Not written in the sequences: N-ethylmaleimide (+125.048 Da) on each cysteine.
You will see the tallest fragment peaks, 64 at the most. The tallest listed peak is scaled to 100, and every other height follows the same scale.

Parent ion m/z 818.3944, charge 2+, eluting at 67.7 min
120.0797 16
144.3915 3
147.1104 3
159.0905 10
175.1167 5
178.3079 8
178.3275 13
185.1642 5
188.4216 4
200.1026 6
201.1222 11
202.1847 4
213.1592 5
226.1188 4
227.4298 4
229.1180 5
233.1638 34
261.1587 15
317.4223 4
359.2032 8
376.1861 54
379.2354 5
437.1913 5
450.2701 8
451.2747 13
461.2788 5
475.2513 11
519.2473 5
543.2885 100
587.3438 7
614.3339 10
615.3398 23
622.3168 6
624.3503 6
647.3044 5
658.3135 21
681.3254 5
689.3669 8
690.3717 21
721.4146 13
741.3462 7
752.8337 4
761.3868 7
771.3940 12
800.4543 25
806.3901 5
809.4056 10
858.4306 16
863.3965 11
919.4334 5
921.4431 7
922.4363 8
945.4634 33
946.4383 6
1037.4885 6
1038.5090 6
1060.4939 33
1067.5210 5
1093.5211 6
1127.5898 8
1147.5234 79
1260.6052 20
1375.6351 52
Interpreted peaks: y5 = 543.2885 | y11 = 1147.5234 | b3 = 376.1861 | y13 = 1375.6351 | a2 = 233.1638 | y10 = 1060.4939 | y9 = 945.4634 | y6 = 658.3135 | y12 = 1260.6052 | y8 = 858.4306 | imm(F) = 120.0797 | b2 = 261.1587 | y7 = 771.3940 | internal LS = 201.1222 | y3 = 359.2032 | internal DL = 229.1180 | y1 = 175.1167
Best candidate: IFDLSDSSLDPSPSR
Match probability: 99%
Close rivals: none in contention
Mods: none
Elemental formula: C70H110N18O27
Monoisotopic mass: 1634.7788 Da
Error: -2.8 ppm
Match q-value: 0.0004
Observed mass: 1634.774 Da

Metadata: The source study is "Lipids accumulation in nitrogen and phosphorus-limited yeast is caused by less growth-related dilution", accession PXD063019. Species in the dataset: Yarrowia lipolytica and Rhodotorula toruloides. The peptides result from digestion with trypsin. Precursor fragmentation: HCD.